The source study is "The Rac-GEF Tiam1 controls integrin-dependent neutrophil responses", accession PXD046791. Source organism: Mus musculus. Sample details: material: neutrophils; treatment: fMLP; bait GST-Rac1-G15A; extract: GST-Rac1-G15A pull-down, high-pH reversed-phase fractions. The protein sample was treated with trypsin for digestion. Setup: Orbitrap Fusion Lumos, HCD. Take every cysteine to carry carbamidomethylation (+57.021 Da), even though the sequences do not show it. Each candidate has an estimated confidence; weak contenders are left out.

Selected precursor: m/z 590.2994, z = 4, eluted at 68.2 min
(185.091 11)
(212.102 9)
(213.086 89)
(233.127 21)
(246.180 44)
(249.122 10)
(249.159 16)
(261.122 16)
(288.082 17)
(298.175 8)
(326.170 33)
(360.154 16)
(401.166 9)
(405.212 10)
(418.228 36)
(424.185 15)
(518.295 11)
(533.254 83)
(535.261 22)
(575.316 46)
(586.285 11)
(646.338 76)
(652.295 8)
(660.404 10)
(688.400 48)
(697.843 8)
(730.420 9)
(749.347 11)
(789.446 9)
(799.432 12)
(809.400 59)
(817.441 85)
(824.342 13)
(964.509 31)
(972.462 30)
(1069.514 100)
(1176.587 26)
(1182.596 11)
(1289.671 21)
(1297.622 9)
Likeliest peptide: KFELGLEFPN(deam)LPYYIDGDVK
Chance of being right: 0.98
Share of listed intensity explained: 94%; Cleavages seen: 15 of 19; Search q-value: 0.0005; Protein match: Glutathione S-transferase class-mu 26 kDa isozyme (P08515); Protein positions: 45-64; Species: Schistosoma japonicum; Neutral mass: 2357.168 Da
Fragment assignments:
185.09 int. PN(deam)-28
213.09 int. PN(deam)
233.13 int. PY-28
246.18 y2
261.12 int. PY
288.08 int. DGD
326.17 int. PN(deam)L
360.15 int. FPN(deam)
401.17 int. IDGD
405.21 b3
418.23 y4
424.19 int. PYY
518.30 b4
533.25 y5
535.26 y9^2+
575.32 b5
586.29 int. PN(deam)LPY
646.34 y6
652.30 int. PYYID
660.40 a6
688.40 b6
697.84 y12^2+
749.35 int. PN(deam)LPYY
789.45 a7
799.43 b7-18
809.40 y7
817.44 b7
964.51 b8
972.46 y8
1069.51 y9
1176.59 b10
1182.60 y10
1289.67 b11
1297.62 y11